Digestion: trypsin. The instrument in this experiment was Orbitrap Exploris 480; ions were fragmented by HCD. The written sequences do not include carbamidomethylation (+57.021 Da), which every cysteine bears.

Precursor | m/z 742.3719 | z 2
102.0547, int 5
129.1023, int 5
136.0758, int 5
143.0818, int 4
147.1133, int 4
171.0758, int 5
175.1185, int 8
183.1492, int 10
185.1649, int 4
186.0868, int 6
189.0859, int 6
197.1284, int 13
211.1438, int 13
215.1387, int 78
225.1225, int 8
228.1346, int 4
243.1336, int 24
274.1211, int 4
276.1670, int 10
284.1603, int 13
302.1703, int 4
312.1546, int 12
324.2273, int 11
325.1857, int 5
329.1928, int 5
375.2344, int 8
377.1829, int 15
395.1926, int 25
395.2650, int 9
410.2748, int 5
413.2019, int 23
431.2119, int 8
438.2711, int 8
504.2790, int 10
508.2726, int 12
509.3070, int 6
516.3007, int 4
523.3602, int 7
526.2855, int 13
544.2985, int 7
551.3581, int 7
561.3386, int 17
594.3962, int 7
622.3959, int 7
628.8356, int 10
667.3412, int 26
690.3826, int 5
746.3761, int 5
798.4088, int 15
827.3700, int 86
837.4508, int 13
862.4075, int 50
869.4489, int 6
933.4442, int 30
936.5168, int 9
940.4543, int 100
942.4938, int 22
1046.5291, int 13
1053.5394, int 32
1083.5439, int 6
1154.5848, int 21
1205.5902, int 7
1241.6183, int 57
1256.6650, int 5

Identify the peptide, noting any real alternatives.
  EISTLLCYEVTR: 0.90

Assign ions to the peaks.
102.0547: a1, 136.0758: imm Y, 171.0758: internal ST-H2O, 175.1185: y1, 189.0859: internal ST, 215.1387: a2, 225.1225: b2-H2O, 243.1336: b2, 274.1211: internal LC, 276.1670: y2, 302.1703: a3, 312.1546: b3-H2O, 375.2344: y3, 413.2019: b4-H2O, 431.2119: b4, 504.2790: y4, 516.3007: a5, 526.2855: b5-H2O, 544.2985: b5, 667.3412: y5, 827.3700: y6, 940.4543: y7, 1053.5394: y8, 1154.5848: y9, 1241.6183: y10
Looks chimeric with: GGLPLLAPM[Oxidation]SEVAGR (2+, m/z 742.40): 228.1346: b3, 325.1857: b4, 438.2711: b5, 551.3581: b6, 622.3959: b7, 862.4075: y8, 933.4442: y9, 1046.5291: y10, 1256.6650: y12